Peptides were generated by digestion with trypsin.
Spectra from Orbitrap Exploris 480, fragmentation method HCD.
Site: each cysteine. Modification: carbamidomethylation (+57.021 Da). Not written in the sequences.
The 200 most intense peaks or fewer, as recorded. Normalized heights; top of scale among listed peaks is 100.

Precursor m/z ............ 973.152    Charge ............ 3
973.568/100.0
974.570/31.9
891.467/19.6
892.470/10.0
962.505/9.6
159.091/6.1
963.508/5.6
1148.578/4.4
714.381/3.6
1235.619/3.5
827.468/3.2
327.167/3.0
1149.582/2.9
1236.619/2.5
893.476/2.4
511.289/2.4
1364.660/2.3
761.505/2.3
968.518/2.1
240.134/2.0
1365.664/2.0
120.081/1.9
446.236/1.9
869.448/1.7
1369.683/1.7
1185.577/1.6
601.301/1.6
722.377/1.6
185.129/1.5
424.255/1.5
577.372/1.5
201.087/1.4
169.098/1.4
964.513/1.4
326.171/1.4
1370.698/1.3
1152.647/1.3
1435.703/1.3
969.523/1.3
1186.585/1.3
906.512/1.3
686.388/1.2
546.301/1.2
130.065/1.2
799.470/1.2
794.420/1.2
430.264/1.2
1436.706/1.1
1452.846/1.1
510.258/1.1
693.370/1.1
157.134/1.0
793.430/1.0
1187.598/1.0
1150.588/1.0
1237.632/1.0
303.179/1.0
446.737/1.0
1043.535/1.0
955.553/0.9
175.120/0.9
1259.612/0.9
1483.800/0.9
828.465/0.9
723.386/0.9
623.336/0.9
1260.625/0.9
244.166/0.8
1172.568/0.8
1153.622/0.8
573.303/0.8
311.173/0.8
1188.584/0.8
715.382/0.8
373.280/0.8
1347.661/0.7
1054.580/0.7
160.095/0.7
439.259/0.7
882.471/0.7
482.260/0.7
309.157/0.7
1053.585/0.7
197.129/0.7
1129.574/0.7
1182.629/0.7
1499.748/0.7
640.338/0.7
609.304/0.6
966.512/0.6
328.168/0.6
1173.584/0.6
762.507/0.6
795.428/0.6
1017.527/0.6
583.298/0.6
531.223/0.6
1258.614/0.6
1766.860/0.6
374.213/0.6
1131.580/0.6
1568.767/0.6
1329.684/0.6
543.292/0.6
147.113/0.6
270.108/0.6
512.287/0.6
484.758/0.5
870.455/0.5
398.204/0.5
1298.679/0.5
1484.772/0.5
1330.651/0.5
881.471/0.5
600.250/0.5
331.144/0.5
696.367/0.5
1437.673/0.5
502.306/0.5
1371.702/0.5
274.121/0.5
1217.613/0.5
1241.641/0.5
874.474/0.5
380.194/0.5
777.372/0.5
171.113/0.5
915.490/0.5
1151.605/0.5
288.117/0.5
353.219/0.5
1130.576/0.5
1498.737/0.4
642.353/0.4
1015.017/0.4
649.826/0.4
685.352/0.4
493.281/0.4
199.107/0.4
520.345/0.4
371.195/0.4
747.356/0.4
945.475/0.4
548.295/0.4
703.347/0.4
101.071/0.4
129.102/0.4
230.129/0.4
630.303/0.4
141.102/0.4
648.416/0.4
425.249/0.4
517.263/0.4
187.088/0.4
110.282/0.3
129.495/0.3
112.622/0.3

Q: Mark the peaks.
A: 175.12 y(1), 303.18 y(3), 374.21 y(4), 546.30 y(6), 693.37 y(7), 794.42 y(8), 891.47 y(9), 446.24 y(9)^2, 962.51 y(10), 1148.58 y(11), 1235.62 y(12), 1364.66 y(13), 1435.70 y(14), 185.13 b(2), 353.22 b(4), 424.26 b(5), 511.29 b(6), 722.38 b(9), 793.43 b(10), 906.51 b(11), 1053.59 b(12), 1152.65 b(13), 1369.68 b(15), 945.48 y(10)-17, 1131.58 y(11)-17, 1217.61 y(12)-18, 609.30 y(12)-18^2, 1347.66 y(13)-17, 493.28 b(6)-18, 157.13 a(2), 141.10 internal-PA-28, 169.10 internal-PA, 171.11 internal-GL, 199.11 internal-PT, 201.09 internal-AE, 240.13 internal-PAA, 270.11 internal-AES-18, 274.12 internal-SW, 288.12 internal-AES, 327.17 internal-PAAS, 331.14 internal-CGL, 371.20 internal-GLAE, 543.29 internal-PGGALF, 120.08 F immonium, 159.09 W immonium, 160.10 W immonium+i, 328.17 internal-PAAS+i, 446.74 y(9)^2+i, 512.29 b(6)+i, 723.39 b(9)+i, 795.43 y(8)+i, 892.47 y(9)+i, 893.48 y(9)+2i, 963.51 y(10)+i, 964.51 y(10)+2i, 1054.58 b(12)+i, 1149.58 y(11)+i, 1150.59 y(11)+2i, 1236.62 y(12)+i, 1237.63 y(12)+2i, 1365.66 y(13)+i, 1370.70 b(15)+i, 1371.70 b(15)+2i, 1436.71 y(14)+i

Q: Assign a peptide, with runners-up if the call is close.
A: AIPAASPGGALFVCGLAESWAPTFTAAGAR (confidence 0.90)

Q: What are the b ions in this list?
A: b2, b4, b5, b6, b9, b10, b11, b12, b13 and b15.

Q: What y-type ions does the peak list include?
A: y1, y3, y4, y6, y7, y8, y9, y10, y11, y12, y13 and y14.